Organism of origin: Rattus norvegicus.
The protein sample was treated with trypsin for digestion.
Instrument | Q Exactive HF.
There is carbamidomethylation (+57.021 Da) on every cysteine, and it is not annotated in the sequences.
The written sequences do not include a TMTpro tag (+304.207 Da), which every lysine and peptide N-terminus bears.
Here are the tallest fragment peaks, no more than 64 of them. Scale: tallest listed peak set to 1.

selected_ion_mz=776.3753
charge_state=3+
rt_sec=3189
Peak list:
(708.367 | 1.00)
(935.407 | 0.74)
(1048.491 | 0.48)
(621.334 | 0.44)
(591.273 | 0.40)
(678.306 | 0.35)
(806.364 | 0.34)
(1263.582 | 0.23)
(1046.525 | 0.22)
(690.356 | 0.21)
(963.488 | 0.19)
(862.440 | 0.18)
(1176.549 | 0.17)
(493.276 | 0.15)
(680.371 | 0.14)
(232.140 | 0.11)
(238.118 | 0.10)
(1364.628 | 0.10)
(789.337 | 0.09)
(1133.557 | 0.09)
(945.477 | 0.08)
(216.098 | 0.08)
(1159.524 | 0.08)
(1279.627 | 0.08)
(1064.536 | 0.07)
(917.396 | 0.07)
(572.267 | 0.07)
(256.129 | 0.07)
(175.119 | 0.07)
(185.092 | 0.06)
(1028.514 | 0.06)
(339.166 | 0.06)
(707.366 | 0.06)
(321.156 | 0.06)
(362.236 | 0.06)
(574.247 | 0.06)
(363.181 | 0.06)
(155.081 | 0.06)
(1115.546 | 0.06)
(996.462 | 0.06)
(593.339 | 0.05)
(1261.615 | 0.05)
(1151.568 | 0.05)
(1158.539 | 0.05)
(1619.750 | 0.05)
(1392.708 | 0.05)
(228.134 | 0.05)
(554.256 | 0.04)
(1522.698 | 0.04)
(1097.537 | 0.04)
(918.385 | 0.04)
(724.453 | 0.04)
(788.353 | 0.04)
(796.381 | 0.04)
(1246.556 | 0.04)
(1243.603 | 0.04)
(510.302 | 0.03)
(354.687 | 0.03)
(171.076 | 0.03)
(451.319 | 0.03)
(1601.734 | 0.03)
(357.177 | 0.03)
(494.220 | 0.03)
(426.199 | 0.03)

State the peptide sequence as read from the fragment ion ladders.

With m/z 776.3753 and charge 3+, the precursor has a neutral mass of 2326.104 Da.

Stepping through the y ions from the C-terminus, beginning from water plus a proton (19.018):
y1 175.119: +156.101 = R
y2 232.140: +57.021 = G
y3 363.181: +131.041 = M
y4 494.220: +131.039 = M
y5 591.273: +97.053 = P
y6 678.306: +87.033 = S
y7 806.364: +128.058 = Q
y8 935.407: +129.043 = E
y9 1048.491: +113.084 = L/I
y10 1176.549: +128.058 = Q
y11 1263.582: +87.033 = S
y12 1364.628: +101.046 = T
y14 1522.698: +158.070 = a gap, perhaps A + S, or G + T
y15 1619.750: +97.052 = P
The gap from the last y ion to the whole peptide (MH+) is 707.36, which corresponds to a gap that this step does not resolve

Beginning at a proton (1.007), read the b ions from the N-terminus:
b1 362.236: +361.229 = G with the terminal +304.21
b2 493.276: +131.040 = M
b3 621.334: +128.058 = Q
b4 708.367: +87.033 = S
b6 862.440: +154.073 = a gap, perhaps G + P
b7 963.488: +101.048 = T
b8 1064.536: +101.048 = T
b9 1151.568: +87.032 = S
b10 1279.627: +128.059 = Q
b11 1392.708: +113.081 = L/I

b 862.440 plus y 1522.698 differs from the neutral mass plus two protons by 57.02 = G

The match is GMQSPGTTSQIEQSPMMGR (calculated mass 2326.104 Da). The masses do not tell L from I, so that choice is not read from the ladders.

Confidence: 0.99
Annotation: PG internal (155.081) | y1 (175.119) | SP internal (185.092) | QS internal (216.098) | y2 (232.140) | PGT-18 internal (238.118) | PGT internal (256.129) | PGTT internal (357.177) | b1 (362.236) | y3 (363.181) | b2 (493.276) | y4 (494.220) | PGTTSQ internal (572.267) | y5-17 (574.247) | y5 (591.273) | a3 (593.339) | b3 (621.334) | y6 (678.306) | a4 (680.371) | b4-18 (690.356) | b4 (708.367) | y7-18 (788.353) | y7-17 (789.337) | y7 (806.364) | b6 (862.440) | y8-18 (917.396) | y8-17 (918.385) | y8 (935.407) | b7-18 (945.477) | b7 (963.488) | b8-18 (1046.525) | y9 (1048.491) | b8 (1064.536) | b9-18 (1133.557) | b9 (1151.568) | y10-18 (1158.539) | y10-17 (1159.524) | y10 (1176.549) | y11-17 (1246.556) | b10-18 (1261.615) | y11 (1263.582) | b10 (1279.627) | y12 (1364.628) | b11 (1392.708) | y14 (1522.698) | y15-18 (1601.734) | y15 (1619.750)